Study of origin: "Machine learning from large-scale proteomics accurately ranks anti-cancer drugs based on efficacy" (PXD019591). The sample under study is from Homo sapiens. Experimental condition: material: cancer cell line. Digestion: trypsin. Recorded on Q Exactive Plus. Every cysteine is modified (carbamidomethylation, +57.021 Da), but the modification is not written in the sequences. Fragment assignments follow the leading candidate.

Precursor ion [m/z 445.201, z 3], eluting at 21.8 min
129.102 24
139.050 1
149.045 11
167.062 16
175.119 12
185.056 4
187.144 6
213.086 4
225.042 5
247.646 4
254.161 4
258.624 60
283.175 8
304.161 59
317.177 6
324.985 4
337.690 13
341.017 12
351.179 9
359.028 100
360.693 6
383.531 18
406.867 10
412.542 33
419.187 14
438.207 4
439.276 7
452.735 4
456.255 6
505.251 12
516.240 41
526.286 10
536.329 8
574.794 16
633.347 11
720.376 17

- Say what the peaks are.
  175.119 [y1], 304.161 [y2], 419.187 [y3], 516.240 [y4], 258.624 [y4++], 351.179 [y6++], 526.286 [y9++], 185.056 [b2-H3PO4], 438.207 [b4-H3PO4], 720.376 [b7-H3PO4], 360.693 [b7-H3PO4++], 412.542 [prec-H3PO4+++], 213.086 [int. PD], 254.161 [int. PR], 283.175 [int. PGK], 439.276 [int. RPGK], 536.329 [int. PRPGK]

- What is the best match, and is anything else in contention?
  DS(+79.97)PRPGKPDER
Posterior probability: 99%

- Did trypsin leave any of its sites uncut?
  Missed sites: 0.

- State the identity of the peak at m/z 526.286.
  You are looking at y9++ at m/z 526.286, which corresponds to the last 9 residues (PRPGKPDER), charge 2+.

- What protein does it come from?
  RNA polymerase II subunit A C-terminal domain phosphatase (CTDP1, Q9Y5B0), residues 394 to 404.